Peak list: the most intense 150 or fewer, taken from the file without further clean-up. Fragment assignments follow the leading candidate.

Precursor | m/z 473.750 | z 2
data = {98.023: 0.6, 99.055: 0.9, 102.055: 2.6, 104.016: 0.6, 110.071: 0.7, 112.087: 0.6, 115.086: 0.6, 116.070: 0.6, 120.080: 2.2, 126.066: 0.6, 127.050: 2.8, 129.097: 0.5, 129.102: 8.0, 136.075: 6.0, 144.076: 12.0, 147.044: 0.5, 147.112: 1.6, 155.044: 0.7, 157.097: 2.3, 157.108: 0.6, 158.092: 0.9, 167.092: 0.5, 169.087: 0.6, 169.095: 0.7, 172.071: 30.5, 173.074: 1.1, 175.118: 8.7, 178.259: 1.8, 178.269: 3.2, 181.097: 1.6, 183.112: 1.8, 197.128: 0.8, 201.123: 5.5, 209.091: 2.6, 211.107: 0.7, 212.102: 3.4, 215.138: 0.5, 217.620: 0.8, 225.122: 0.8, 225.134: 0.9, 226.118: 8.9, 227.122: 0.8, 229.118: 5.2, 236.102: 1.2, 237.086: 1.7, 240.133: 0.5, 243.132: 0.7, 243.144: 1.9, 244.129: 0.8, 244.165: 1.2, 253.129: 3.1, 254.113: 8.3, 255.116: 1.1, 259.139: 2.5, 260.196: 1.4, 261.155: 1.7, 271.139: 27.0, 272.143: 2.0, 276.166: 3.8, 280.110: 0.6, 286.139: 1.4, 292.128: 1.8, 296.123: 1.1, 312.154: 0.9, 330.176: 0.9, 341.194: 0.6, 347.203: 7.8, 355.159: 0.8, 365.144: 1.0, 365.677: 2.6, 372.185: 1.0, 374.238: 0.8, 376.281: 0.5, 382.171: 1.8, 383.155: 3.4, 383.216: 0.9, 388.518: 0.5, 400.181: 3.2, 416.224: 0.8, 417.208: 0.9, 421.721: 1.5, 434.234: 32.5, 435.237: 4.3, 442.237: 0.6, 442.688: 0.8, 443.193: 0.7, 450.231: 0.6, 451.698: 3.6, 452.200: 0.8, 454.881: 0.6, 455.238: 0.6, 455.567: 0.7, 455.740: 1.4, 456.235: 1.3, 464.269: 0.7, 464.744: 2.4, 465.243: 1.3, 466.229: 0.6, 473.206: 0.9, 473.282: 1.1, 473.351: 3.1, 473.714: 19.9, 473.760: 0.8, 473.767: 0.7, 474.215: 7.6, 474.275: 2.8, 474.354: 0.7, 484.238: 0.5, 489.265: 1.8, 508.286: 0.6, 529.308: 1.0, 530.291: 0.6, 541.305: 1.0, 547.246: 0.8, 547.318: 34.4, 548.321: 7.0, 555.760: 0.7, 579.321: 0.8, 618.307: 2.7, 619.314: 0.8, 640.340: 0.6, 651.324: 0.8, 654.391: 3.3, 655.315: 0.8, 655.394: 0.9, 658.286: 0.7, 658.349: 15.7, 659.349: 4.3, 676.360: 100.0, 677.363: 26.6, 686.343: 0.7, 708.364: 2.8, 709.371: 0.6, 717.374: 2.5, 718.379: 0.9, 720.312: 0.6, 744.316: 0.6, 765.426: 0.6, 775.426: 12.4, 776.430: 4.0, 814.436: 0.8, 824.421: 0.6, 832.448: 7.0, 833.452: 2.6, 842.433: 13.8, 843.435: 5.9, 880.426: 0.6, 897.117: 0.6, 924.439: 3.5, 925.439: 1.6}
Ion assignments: 676.360 -> y6; 547.318 -> y5; 434.234 -> y4; 172.071 -> b2; 271.139 -> b3; 677.363 -> y6 isotope; 658.349 -> y6-H2O; 775.426 -> y7; 144.076 -> a2; 175.118 -> y1; 254.113 -> b3-NH3; 129.102 -> int GV-CO; 347.203 -> y3; 548.321 -> y5 isotope; 832.448 -> y8; 201.123 -> int LS; 229.118 -> int VE; 659.349 -> y6-H2O isotope; 435.237 -> y4 isotope; 776.430 -> y7 isotope; 276.166 -> y2; 383.155 -> b4-NH3; 400.181 -> b4; 253.129 -> b3-H2O; 833.452 -> y8 isotope; 102.055 -> immonium E; 259.139 -> y2-NH3; 464.744 -> parent-H2O^2+; 157.097 -> int GV; 272.143 -> b3 isotope; 243.144 -> a3; 382.171 -> b4-H2O; 183.112 -> int LS-H2O; 286.139 -> int GVE; 465.243 -> parent-H2O^2+ isotope; 255.116 -> b3-NH3 isotope; 173.074 -> b2 isotope; 529.308 -> y5-H2O; 372.185 -> a4; 158.092 -> y1-NH3; 417.208 -> y4-NH3; 330.176 -> y3-NH3; 416.224 -> y4-H2O; 225.122 -> int EL-H2O; 814.436 -> y8-H2O; 217.620 -> y4^2+; 243.132 -> int EL; 155.044 -> b2-NH3; 211.107 -> int VE-H2O; 112.087 -> immonium R-NH3; 157.108 -> y1-H2O; 530.291 -> y5-NH3; 215.138 -> int EL-CO
Potential peptides:
1) NGVELSATR | 99%
Mods: none; Monoisotopic mass: 945.4880 Da; Protein: Neuroplastin (NPTN, A0A096NMN6); Residues whose order the peaks leave open: none

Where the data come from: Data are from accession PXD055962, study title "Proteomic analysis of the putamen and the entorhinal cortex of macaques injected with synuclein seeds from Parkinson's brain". Conditions of this sample: organism: Papio (baboon). Proteins were proteolysed with trypsin. Instrument used: Orbitrap Fusion Lumos. Fragmentation used: HCD.